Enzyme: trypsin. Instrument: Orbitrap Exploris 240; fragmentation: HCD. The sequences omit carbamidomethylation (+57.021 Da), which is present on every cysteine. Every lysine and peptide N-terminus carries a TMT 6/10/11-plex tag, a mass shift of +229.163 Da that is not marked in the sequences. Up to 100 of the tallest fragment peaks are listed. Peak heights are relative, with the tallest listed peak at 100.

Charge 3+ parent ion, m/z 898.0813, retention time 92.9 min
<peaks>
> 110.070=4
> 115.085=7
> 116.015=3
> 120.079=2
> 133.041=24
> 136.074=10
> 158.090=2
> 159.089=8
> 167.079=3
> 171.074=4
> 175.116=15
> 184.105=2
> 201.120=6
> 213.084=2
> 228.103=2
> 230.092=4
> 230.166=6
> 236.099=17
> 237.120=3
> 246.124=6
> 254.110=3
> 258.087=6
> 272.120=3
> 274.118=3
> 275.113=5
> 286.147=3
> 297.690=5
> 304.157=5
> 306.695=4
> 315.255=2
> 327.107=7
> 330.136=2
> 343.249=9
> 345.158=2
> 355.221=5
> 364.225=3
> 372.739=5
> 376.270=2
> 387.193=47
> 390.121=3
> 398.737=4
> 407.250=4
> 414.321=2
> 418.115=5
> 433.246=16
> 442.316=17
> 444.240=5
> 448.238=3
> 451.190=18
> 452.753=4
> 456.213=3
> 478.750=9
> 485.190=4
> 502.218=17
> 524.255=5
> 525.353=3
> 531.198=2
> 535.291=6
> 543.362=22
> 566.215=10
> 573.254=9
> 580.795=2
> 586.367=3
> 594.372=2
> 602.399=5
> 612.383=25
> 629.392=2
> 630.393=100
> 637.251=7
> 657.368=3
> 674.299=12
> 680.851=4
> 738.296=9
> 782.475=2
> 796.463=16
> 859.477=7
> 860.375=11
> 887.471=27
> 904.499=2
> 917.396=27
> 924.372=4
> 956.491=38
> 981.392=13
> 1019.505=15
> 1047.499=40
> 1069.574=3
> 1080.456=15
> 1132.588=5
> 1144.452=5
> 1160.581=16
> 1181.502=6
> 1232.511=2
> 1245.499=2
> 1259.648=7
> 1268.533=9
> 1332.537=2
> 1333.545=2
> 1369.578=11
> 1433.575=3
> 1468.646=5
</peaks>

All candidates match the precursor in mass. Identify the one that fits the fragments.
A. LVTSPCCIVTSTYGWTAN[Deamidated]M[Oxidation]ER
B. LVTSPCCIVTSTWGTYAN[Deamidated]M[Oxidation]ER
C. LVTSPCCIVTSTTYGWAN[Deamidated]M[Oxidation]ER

A: LVTSPCCIVTSTYGWTAN[Deamidated]M[Oxidation]ER. Compare the matched b and y ions: 20 for A, 17 for B and 17 for C.

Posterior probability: 99%
Ion assignments: 133.04 immonium C(cam); 136.07 immonium Y; 158.09 y1-17; 159.09 immonium W; 175.12 y1; 201.12 int. VT; 230.09 int. PC-28; 230.17 intact tag; 246.12 int. CI-28; 258.09 int. PC; 274.12 int. CI; 286.15 y2-18; 304.16 y2; 315.26 a1; 343.25 b1; 387.19 y3-64; 414.32 a2; 418.12 int. PCC; 442.32 b2; 451.19 y3; 502.22 y4-64; 525.35 b3-18; 531.20 int. PCCI; 543.36 b3; 566.22 y4; 573.25 y5-64; 602.40 a4; 612.38 b4-18; 630.39 b4; 637.25 y5; 674.30 y6-64; 738.30 y6; 859.48 a6; 860.38 y7-64; 887.47 b6; 917.40 y8-64; 924.37 y7; 981.39 y8; 1019.51 a7; 1047.50 b7; 1080.46 y9-64; 1132.59 a8; 1144.45 y9; 1160.58 b8; 1181.50 y10-64; 1245.50 y10; 1259.65 b9; 1268.53 y11-64; 1332.54 y11; 1333.55 y11 M+1; 1369.58 y12-64; 1433.58 y12; 1468.65 y13-64